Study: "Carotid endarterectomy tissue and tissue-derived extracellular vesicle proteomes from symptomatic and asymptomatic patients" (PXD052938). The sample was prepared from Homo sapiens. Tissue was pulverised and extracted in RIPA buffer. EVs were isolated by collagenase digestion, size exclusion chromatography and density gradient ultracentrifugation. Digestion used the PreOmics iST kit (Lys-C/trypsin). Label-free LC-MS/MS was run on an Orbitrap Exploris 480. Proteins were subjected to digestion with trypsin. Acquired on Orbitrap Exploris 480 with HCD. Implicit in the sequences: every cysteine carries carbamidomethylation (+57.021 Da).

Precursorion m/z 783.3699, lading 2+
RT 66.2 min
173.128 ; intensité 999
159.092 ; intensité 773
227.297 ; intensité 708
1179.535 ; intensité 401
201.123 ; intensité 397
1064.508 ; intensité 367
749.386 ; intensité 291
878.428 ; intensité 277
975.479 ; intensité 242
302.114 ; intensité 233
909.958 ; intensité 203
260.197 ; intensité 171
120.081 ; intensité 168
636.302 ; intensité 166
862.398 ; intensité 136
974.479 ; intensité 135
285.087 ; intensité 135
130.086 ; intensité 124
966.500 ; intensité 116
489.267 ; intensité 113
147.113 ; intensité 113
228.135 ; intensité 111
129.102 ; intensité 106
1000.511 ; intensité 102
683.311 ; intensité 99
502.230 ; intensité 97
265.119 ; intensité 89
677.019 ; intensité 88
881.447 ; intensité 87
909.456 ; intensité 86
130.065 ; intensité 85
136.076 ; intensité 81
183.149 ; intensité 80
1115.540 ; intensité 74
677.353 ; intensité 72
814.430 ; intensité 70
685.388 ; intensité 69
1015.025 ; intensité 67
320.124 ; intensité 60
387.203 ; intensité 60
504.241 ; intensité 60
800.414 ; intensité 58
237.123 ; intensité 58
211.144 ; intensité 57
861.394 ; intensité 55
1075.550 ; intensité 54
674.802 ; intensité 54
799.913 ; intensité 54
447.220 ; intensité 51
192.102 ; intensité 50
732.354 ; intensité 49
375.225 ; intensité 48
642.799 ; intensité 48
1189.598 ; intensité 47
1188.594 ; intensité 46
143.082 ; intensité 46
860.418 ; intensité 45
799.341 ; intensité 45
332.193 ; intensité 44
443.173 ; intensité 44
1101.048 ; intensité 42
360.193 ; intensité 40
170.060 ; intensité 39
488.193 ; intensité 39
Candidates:
#1 TVWDWELM[+15.9949]NDIK	secure
Mods: oxidation on M8 | Chemical formula: C71H104N16O22S | Intensity explained: 60% | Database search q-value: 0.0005 | Taxon: Homo sapiens | Measured neutral mass: 1564.725 Da | Residues the ladder does not order: T1-V2
Labelled peaks:
129.102	y1-H2O
130.086	y1-NH3
147.113	y1
159.092	W immonium
173.128	a2
201.123	b2
260.197	y2
302.114	internal WD
375.225	y3
387.203	b3
488.193	internal WDW
489.267	y4
502.230	b4
636.302	y5
674.802	y10-NH3²⁺
683.311	y10²⁺
685.388	y6-CH4SO
732.354	y6-NH3
749.386	y6
799.341	b6-H2O
814.430	y7-CH4SO
860.418	y7-H2O
878.428	y7
1000.511	y8-CH4SO
1064.508	y8
1115.540	y9-CH4SO
1179.535	y9